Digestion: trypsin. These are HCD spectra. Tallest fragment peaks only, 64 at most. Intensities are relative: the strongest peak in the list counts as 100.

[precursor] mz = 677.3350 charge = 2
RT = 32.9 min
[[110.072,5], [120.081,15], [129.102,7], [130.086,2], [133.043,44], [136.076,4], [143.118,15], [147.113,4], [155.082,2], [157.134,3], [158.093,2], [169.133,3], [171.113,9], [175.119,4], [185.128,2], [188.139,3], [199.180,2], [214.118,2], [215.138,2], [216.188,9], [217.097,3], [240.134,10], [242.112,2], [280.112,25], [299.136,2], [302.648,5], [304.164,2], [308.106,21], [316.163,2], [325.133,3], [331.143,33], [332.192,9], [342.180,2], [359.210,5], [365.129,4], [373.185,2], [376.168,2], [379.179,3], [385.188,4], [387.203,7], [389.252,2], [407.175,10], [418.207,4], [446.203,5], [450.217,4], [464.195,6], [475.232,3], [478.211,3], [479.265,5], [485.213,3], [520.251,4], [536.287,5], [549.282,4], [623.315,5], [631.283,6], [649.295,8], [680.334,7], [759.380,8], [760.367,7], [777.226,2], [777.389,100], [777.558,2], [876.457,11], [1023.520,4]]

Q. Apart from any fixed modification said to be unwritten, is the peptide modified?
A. Yes, list carbamidomethylation on C3.

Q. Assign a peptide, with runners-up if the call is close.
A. GIC(cam)FVPGSGFGQK (99%)

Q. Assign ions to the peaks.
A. y8+ 777.389 | imm. C(cam) 133.043 | b3+ 331.143 | int. C(cam)F-CO 280.112 | int. C(cam)F 308.106 | imm. F 120.081 | a2+ 143.118 | y9+ 876.457 | int. C(cam)FV 407.175 | b2+ 171.113 | y3+ 332.192 | y8-H2O+ 759.380 | y1-H2O+ 129.102 | y7+ 680.334 | y8-NH3+ 760.367 | y6+ 623.315 | y5+ 536.287 | y4+ 479.265 | int. PGSGF 446.203 | y1+ 147.113 | y10+ 1023.520 | a4+ 450.217 | b4+ 478.211 | int. PGS 242.112 | int. PG 155.082 | y1-NH3+ 130.086 | int. PGSG 299.136

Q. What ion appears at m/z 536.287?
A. The peak at m/z 536.287 is assigned to y5+, which represents the last 5 residues (GFGQK), charge 1+.

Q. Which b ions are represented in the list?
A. b2, b3 and b4.

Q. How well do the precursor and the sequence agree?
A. The m/z should be 677.3346 in theory, so the error is +0.5 ppm.

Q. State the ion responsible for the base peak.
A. m/z 777.389, ion y8+, the last 8 residues (PGSGFGQK), charge 1+.